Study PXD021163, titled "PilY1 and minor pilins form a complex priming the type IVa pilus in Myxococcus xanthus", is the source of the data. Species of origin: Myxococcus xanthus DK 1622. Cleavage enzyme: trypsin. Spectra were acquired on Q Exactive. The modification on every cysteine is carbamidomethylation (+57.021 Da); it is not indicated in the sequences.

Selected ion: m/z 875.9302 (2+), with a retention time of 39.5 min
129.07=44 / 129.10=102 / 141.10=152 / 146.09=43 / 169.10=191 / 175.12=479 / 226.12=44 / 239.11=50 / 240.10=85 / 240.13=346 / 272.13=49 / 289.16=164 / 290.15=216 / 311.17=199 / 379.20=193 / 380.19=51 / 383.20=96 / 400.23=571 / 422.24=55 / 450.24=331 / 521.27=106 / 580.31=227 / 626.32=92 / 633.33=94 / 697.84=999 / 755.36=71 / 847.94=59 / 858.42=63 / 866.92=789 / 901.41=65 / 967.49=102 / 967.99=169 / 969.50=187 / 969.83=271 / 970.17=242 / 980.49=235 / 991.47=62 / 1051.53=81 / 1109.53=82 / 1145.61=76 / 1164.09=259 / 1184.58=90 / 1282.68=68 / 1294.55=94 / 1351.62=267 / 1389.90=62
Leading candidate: QLDEREPWAPEPGAR, confident
Modifications: none
Calculated monoisotopic mass: 1749.8434 Da
Error: +1.4 ppm
Protein's organism: Myxococcus xanthus
Order taken from the database: Q1-L2, P7-A9, P10-E11, P12-A14
Assignments:
175.12: y1 +R
400.23: y4 +PGA
626.32: y6 +PE
980.49: y9 +PWA
1109.53: y10 +E
633.33: y11²⁺ +R
697.84: y12²⁺ +E
755.36: y13²⁺ +D
1351.62: b11
383.20: y4-NH3
866.92: precursor-H2O²⁺
129.07: int GA
141.10: int AP-CO
169.10: int AP
226.12: int PGA